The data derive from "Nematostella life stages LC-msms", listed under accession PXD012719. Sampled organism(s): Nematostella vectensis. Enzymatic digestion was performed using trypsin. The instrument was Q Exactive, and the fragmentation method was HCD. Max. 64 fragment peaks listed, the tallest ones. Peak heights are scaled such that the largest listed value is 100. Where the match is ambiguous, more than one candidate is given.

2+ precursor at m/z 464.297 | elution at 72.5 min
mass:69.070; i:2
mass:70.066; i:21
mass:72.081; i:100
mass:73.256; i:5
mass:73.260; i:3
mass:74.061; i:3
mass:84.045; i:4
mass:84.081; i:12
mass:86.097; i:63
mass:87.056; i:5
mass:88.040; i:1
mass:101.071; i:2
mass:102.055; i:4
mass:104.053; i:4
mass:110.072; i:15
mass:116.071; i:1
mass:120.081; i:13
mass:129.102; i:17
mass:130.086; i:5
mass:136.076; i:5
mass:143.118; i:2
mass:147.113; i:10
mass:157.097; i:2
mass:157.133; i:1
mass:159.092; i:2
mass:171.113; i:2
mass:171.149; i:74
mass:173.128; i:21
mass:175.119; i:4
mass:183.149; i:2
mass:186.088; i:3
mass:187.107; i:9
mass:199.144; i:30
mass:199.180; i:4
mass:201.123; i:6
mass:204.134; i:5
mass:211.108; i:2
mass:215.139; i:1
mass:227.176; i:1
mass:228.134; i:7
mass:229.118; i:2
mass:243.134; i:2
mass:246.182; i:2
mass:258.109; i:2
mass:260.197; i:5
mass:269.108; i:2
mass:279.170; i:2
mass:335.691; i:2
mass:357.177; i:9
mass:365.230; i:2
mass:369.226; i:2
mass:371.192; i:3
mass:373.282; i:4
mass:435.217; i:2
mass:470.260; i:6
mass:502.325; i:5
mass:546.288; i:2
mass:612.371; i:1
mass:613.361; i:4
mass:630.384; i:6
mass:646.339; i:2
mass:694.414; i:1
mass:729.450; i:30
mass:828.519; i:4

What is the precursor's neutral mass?
926.579 Da = 2 × (m/z − 1.00728).

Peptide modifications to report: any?
No modification to report.

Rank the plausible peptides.
1. VVVQELLK - firm

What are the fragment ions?
- y1, 147.11
- y2, 260.20
- y3, 373.28
- y4, 502.33
- y5, 630.38
- y6, 729.45
- y6++, 365.23
- y7, 828.52
- b2, 199.14
- y1-H2O, 129.10
- y1-NH3, 130.09
- y5-H2O, 612.37
- y5-NH3, 613.36
- a2, 171.15
- internal LL-CO, 199.18
- internal EL-CO, 215.14
- internal LL, 227.18
- internal VQ, 228.13
- internal EL, 243.13
- internal QE, 258.11
- internal VQE, 357.18
- internal QEL, 371.19
- internal VQEL, 470.26
- V immonium, 72.08
- E-H2O immonium, 84.05
- K-NH3 immonium, 84.08
- L/I immonium, 86.10
- Q immonium, 101.07
- E immonium, 102.06